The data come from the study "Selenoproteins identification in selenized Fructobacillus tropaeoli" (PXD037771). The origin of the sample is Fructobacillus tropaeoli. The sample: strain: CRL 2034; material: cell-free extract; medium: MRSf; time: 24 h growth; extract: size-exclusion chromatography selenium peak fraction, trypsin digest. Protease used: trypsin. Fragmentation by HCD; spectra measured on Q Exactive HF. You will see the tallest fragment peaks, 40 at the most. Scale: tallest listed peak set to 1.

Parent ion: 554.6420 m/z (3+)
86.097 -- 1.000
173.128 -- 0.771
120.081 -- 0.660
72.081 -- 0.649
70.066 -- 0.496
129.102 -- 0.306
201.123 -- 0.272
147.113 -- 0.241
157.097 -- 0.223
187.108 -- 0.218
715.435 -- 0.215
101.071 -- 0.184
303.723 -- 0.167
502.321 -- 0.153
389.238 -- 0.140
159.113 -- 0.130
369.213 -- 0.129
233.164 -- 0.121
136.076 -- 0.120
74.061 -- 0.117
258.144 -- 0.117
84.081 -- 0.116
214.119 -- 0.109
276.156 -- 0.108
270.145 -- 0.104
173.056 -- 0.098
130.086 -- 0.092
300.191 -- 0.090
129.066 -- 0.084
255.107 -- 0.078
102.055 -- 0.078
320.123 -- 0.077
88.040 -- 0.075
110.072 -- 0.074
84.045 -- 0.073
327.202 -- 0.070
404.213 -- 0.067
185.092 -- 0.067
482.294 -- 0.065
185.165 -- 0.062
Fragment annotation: 147.113 y_1 | 74.061 y_1++ | 276.156 y_2 | 389.238 y_3 | 502.321 y_4 | 715.435 y_7 | 201.123 b_2 | 129.102 y_1-H2O | 130.086 y_1-NH3 | 258.144 y_2-H2O | 270.145 b_3-H2O | 369.213 b_4-H2O | 482.294 b_5-H2O | 173.128 a_2 | 101.071 int. GA-CO | 129.066 int. GA | 157.097 int. GV | 159.113 int. VS-CO | 173.056 int. GD | 187.108 int. VS | 214.119 int. GGV | 300.191 int. SVL | 320.123 int. FGD | 327.202 int. GGVL | 72.081 V immonium | 84.045 E-H2O immonium | 84.081 K-NH3 immonium | 86.097 L/I immonium | 88.040 D immonium | 102.055 E immonium | 120.081 F immonium
Best hit: TVSVLFGDGAGGVLLEK
P(correct): 0.90
Mods: none
Monoisotopic mass: 1660.9036 Da
Precursor mass error: +0.4 ppm
Cleavages seen: 6 of 16
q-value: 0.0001
Order not fixed by the main ion series: T1-V2, S3-A10, G11-V13